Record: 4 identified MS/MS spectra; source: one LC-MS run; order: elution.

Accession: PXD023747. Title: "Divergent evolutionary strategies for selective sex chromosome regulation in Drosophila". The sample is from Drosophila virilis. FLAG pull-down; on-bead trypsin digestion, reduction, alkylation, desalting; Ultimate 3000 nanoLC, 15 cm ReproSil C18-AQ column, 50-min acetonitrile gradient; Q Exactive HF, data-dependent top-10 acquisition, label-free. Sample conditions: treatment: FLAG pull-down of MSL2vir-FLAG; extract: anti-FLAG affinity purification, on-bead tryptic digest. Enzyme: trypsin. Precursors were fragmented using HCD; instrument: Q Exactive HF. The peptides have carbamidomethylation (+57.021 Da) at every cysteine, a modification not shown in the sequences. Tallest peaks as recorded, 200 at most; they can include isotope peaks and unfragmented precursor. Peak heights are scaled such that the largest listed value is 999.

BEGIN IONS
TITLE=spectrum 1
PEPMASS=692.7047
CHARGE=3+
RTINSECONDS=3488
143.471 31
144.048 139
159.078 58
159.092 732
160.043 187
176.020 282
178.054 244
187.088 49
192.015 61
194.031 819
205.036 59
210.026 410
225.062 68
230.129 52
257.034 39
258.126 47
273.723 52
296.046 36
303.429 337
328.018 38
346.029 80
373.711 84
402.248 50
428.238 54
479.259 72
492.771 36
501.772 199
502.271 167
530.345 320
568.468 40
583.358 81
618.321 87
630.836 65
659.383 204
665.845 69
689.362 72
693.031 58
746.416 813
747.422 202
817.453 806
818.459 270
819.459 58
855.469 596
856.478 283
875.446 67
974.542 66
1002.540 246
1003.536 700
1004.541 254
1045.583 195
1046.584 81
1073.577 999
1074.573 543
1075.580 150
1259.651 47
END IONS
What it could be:
* ALRLETGNFAWASEGVARK: fairly confident, 90%
Elemental formula: C92H146N28O27; Calculated monoisotopic mass: 2075.0912 Da; Protein's organism: Drosophila virilis; Observed mass: 2075.092 Da
Annotation: 530.345 (y5), 659.383 (y6), 746.416 (y7), 373.711 (y7^2+), 817.453 (y8), 1003.536 (y9), 583.358 (b5), 855.469 (b8), 428.238 (b8^2+), 1002.540 (b9), 501.772 (b9^2+), 1073.577 (b10), 1259.651 (b11), 665.845 (b12^2+), 492.771 (b9-H2O^2+), 974.542 (a9), 1045.583 (a10), 159.078 (internal TG), 230.129 (internal AW-CO), 258.126 (internal AW), 159.092 (imm. W), 502.271 (b9^2+ 13C), 747.422 (y7 13C), 818.459 (y8 13C), 819.459 (y8 13C2), 856.478 (b8 13C), 1004.541 (y9 13C), 1046.584 (a10 13C), 1074.573 (b10 13C), 1075.580 (b10 13C2)

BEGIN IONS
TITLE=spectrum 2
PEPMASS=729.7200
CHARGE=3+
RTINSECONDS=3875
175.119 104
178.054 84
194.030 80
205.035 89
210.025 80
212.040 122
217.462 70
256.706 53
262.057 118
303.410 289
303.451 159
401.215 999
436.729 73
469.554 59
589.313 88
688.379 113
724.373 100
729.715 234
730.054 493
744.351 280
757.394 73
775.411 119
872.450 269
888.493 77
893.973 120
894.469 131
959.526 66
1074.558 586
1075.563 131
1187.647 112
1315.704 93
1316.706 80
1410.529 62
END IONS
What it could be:
* GRVFEVSLADLQKDIDPER: confident, 99%
Elemental formula: C95H155N27O32; Calculated monoisotopic mass: 2186.1331 Da; Protein's organism: Drosophila virilis; Observed mass: 2186.138 Da
Annotation: 175.119 (y1), 401.215 (y3), 744.351 (y6), 872.450 (y7), 436.729 (y7^2+), 589.313 (b5), 688.379 (b6), 775.411 (b7), 888.493 (b8), 959.526 (b9), 1074.558 (b10), 1187.647 (b11), 1315.704 (b12), 893.973 (b16^2+), 757.394 (b7-H2O), 729.715 (precursor^3+), 730.054 (precursor^3+ 13C), 894.469 (b16^2+ 13C), 1075.563 (b10 13C), 1316.706 (b12 13C)

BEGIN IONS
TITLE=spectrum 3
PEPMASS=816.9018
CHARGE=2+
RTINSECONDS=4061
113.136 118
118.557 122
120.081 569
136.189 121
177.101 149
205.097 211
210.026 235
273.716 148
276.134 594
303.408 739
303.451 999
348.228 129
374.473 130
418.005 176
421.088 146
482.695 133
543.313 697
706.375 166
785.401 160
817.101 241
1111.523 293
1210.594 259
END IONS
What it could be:
* GFAFVEFEYPEVAK: fairly confident, 90%
Elemental formula: C80H109N15O22; Calculated monoisotopic mass: 1631.7872 Da; Protein's organism: Drosophila virilis; Observed mass: 1631.789 Da
Annotation: 543.313 (y5), 706.375 (y6), 1111.523 (y9), 1210.594 (y10), 205.097 (b2), 276.134 (b3), 177.101 (a2), 120.081 (imm. F)

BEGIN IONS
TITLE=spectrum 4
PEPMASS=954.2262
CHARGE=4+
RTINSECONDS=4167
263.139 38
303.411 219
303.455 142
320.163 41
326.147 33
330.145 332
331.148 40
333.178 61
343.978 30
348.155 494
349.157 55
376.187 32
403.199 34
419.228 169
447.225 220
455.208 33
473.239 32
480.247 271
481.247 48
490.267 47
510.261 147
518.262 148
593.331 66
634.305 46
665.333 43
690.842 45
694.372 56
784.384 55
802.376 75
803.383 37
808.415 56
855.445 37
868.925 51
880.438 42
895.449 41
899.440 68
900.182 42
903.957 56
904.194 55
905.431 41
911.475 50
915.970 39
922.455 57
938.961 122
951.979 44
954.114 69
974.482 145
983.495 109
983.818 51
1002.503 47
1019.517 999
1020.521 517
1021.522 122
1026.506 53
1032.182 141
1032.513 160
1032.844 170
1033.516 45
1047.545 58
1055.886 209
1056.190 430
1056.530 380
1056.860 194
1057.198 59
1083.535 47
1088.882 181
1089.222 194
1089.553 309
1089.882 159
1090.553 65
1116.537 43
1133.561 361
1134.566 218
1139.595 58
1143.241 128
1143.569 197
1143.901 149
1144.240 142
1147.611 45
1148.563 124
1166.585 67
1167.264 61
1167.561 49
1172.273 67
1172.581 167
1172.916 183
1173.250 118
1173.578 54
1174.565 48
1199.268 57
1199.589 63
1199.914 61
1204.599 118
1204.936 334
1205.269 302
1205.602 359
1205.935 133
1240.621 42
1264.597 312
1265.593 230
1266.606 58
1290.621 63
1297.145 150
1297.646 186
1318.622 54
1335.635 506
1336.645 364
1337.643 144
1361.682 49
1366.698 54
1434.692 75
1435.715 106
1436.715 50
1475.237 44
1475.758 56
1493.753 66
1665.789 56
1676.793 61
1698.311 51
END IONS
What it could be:
* TTPSYVAFTESERLIGDAAKNQVAMNPNNTIFDAK: confident, 99%
Elemental formula: C166H261N45O56S; Calculated monoisotopic mass: 3812.8680 Da; Protein's organism: Drosophila virilis; Observed mass: 3812.876 Da
Annotation: 333.178 (y3), 480.247 (y4), 593.331 (y5), 694.372 (y6), 808.415 (y7), 922.455 (y8), 1019.517 (y9), 510.261 (y9^2+), 1133.561 (y10), 1264.597 (y11), 1335.635 (y12), 1434.692 (y13), 1676.793 (y15), 1032.182 (y28^3+), 1088.882 (y30^3+), 1143.241 (y31^3+), 1204.599 (y33^3+), 905.431 (y8-NH3), 1002.503 (y9-NH3), 1318.622 (y12-NH3), 320.163 (internal AFT), 326.147 (internal NPN), 330.145 (internal PSY-H2O), 348.155 (internal PSY), 376.187 (internal IFD), 419.228 (internal VAFT), 447.225 (internal PSYV), 481.247 (internal YVAF), 518.262 (internal PSYVA), 665.333 (internal PSYVAF), 331.148 (internal PSY-H2O 13C), 349.157 (internal PSY 13C), 1020.521 (y9 13C), 1021.522 (y9 13C2), 1032.513 (y28^3+ 13C), 1032.844 (y28^3+ 13C2), 1089.222 (y30^3+ 13C), 1089.553 (y30^3+ 13C2), 1089.882 (y30^3+ 13C3), 1134.566 (y10 13C), 1143.569 (y31^3+ 13C), 1143.901 (y31^3+ 13C2), 1144.240 (y31^3+ 13C3), 1204.936 (y33^3+ 13C), 1205.269 (y33^3+ 13C2), 1205.602 (y33^3+ 13C3), 1265.593 (y11 13C), 1266.606 (y11 13C2), 1336.645 (y12 13C), 1337.643 (y12 13C2)